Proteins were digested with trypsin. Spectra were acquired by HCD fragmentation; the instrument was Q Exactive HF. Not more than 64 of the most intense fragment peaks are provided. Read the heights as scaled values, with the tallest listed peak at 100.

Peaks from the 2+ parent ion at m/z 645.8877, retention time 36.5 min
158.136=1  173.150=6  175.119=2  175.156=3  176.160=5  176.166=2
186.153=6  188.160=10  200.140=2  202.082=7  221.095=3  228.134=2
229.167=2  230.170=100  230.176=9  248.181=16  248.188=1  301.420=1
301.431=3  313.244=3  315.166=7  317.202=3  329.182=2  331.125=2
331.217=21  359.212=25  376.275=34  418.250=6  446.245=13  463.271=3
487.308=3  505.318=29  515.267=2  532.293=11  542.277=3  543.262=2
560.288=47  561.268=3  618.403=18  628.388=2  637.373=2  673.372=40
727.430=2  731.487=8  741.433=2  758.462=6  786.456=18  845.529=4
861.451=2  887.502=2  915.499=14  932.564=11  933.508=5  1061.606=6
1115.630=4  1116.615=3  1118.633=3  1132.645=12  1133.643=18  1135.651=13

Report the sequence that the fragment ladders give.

Charge 2+ and m/z 645.8877 put the neutral mass of the precursor at 1289.761 Da.

y-ion series, C-terminus onward, starting at 19.018 (water plus a proton):
y1 376.275: +357.257 = K(+229.16)
y2 505.318: +129.043 = E
y3 618.403: +113.085 = L/I
y4 731.487: +113.084 = L/I
y5 845.529: +114.042 = N
y6 932.564: +87.035 = S
From the end of the y ladder to the whole peptide (MH+): 358.20 = E with the terminal +229.16

Series: b; read from: N-terminus; start: a proton (1.007):
b1 359.212: +358.205 = E with the terminal +229.16
b2 446.245: +87.033 = S
b3 560.288: +114.043 = N
b4 673.372: +113.084 = L/I
b5 786.456: +113.084 = L/I
b6 915.499: +129.043 = E
MH+ less water exceeds the last b ion by 357.26, corresponding to K(+229.16)

The match is the peptide [TMT6plex]-ESNLIEK[TMT6plex]. Its calculated mass is 1289.760 Da. The ladders do not distinguish L from I.

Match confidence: 99%
Matched peaks: 230.17 (cleaved tag) | 560.29 (b3) | 673.37 (b4) | 376.28 (y1) | 505.32 (y2) | 359.21 (b1) | 331.22 (a1) | 786.46 (b5) | 618.40 (y3) | 915.50 (b6) | 446.25 (b2) | 532.29 (a3) | 932.56 (y6) | 731.49 (y4) | 315.17 (int. SNL) | 202.08 (int. SN) | 758.46 (a5) | 418.25 (a2) | 845.53 (y5) | 542.28 (b3-H2O) | 487.31 (y2-H2O) | 887.50 (a6) | 228.13 (int. NL) | 200.14 (int. NL-CO) | 637.37 (prec-NH3(2+)) | 543.26 (b3-NH3)